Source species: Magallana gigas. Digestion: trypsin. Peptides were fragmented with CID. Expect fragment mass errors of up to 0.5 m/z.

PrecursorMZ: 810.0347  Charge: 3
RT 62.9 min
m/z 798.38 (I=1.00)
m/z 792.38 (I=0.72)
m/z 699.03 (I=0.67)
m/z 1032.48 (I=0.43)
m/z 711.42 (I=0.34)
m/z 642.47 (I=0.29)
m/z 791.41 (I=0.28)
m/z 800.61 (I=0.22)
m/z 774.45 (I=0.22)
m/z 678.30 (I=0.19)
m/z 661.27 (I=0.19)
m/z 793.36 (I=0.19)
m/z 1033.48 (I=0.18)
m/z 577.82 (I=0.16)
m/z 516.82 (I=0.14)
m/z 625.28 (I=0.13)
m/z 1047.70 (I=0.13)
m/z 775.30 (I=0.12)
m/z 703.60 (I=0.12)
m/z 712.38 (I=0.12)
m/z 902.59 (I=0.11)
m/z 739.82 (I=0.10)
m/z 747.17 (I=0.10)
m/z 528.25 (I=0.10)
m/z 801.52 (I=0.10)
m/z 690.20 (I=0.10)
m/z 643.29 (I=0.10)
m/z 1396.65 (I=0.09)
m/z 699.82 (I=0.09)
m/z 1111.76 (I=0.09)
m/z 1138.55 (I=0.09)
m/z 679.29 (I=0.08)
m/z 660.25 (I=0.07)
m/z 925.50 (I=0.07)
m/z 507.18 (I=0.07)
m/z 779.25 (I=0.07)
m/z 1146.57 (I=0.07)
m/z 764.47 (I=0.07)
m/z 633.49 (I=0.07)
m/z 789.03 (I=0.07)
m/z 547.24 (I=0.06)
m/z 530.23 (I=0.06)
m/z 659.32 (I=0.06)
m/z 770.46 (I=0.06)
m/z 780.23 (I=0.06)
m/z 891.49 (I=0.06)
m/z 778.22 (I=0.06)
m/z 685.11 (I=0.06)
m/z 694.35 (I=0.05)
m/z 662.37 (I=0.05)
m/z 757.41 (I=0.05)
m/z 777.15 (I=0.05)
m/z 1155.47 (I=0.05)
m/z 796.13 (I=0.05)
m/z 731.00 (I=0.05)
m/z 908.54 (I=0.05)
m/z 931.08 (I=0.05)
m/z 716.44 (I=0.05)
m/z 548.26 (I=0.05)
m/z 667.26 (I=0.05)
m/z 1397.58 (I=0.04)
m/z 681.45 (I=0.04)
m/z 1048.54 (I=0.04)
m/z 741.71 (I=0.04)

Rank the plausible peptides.
SSHQANPGEM[+15.9949]VEIPLNEDEKST (98%)

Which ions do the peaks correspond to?
1032.48 (y9+), 516.82 (y9++), 902.59 (y16++), 625.28 (b6+), 779.25 (b8+), 908.54 (b9+), 528.25 (b10++), 577.82 (b11++), 642.47 (b12++), 1396.65 (b13+), 699.03 (b13++), 747.17 (b14++), 925.50 (b17++), 1047.70 (b19++), 1111.76 (b20++), 678.30 (y12-H2O++), 694.35 (a7+), 1033.48 (y9+ 13C), 1397.58 (b13+ 13C)

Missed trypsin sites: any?
missed=1; after K20.